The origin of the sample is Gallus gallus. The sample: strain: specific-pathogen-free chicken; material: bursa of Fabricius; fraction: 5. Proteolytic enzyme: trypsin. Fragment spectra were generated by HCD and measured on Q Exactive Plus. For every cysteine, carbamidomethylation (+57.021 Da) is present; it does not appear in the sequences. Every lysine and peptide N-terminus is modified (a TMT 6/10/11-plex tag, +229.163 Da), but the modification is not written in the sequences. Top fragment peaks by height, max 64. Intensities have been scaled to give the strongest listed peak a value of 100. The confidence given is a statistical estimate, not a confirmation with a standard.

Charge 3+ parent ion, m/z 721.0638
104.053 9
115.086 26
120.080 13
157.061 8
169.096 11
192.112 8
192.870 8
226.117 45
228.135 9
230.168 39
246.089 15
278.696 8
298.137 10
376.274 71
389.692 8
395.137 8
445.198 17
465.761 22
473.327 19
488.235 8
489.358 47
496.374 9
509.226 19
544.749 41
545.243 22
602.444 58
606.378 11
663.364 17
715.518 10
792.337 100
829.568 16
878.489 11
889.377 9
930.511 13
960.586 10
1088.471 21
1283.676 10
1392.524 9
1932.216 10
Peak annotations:
104.053	imm(M)
226.117	int(PQ)
228.135	int(NI)
230.168	tag ion
246.089	int(MN)
376.274	y1+
489.358	y2+
602.444	y3+
715.518	y4+
792.337	b5+
829.568	y5+
889.377	b6+
1088.471	b8+
Sequence: ACTDDPQAIMNIILK - almost certain, 99%
Modified residues: only the fixed ones
Mass error: +0.3 ppm
Explained intensity: 56%
Bonds covered: 8 of 14
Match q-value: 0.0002
Taxon: Gallus gallus
Measured neutral mass: 2160.170 Da
Order taken from the database: A1-D5, Q7-A8, I9-M10